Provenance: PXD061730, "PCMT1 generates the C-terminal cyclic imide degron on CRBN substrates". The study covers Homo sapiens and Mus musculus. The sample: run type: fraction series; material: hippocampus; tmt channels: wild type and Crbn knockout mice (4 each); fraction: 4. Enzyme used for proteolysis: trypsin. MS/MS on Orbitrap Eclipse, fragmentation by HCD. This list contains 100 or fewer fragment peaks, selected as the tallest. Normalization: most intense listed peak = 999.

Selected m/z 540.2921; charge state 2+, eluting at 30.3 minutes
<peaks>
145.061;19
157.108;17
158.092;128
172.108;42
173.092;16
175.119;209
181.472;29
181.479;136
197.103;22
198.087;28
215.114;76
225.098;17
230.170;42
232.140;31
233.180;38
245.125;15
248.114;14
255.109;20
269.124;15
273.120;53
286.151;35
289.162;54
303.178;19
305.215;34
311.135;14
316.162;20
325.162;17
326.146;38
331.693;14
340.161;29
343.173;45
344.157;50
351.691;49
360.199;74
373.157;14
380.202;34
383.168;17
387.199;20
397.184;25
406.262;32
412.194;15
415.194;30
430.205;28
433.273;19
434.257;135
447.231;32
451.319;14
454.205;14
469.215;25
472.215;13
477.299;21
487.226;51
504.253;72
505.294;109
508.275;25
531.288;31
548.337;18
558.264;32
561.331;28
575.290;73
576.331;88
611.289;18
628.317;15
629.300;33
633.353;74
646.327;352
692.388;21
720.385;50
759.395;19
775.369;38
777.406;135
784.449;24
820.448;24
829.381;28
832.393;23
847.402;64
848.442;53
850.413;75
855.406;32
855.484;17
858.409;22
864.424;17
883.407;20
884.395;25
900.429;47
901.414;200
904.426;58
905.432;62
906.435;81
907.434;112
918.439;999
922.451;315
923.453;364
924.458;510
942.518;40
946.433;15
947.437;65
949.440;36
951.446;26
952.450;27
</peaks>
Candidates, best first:
  [+304.2071]-EAAGSGAGR: 0.99
PTMs: a TMTpro tag on the N-terminus | Formula: C37[13C]7H75N13[15N]2O16 | Monoisotopic mass: 1078.5692 Da | Matched intensity: 34% | Cleavages seen: 8 of 8 | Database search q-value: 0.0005 | Protein match: Solute carrier family 22 member 23 (Slc22a23, Q3UHH2) | Observed mass: 1078.570 Da | Order not fixed by the main ion series: none
Matched peaks: y1-H2O = 157.11; y1-NH3 = 158.09; y1 = 175.12; y2-NH3 = 215.11; y2 = 232.14; int. AGSG = 273.12; y3-NH3 = 286.15; y3 = 303.18; cleaved tag = 305.22; y4-NH3 = 343.17; y4 = 360.20; a1 = 406.26; y5-NH3 = 430.21; b1 = 434.26; y5 = 447.23; a2 = 477.30; y6-NH3 = 487.23; y6 = 504.25; b2 = 505.29; precursor-H2O²⁺ = 531.29; a3 = 548.34; y7-NH3 = 558.26; y7 = 575.29; b3 = 576.33; y8-H2O = 628.32; y8-NH3 = 629.30; b4 = 633.35; y8 = 646.33; a5 = 692.39; b5 = 720.39; b6-H2O = 759.40; b6 = 777.41; a7 = 820.45; b7 = 848.44